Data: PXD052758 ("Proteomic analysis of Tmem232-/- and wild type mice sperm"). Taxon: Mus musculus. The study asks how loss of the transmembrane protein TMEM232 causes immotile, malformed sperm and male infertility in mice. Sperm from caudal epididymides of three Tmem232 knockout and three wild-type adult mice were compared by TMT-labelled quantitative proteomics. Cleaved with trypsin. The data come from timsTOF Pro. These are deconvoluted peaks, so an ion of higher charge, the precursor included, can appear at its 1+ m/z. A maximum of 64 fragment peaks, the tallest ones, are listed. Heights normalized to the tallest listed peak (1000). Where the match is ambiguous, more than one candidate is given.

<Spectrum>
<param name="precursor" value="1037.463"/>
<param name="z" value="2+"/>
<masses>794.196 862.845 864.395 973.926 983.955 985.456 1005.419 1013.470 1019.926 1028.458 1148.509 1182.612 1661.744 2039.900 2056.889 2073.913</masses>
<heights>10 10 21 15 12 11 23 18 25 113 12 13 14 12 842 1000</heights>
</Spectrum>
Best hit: QPGEVC[+57.0215]GPTHFQC[+57.0215]VSTNR
Probability: 60%
Alternative assignments: nothing close
Peaks accounted for: y7 at 864.395, y9 at 1148.509, p-H2O²⁺ at 1028.458, p at 2073.913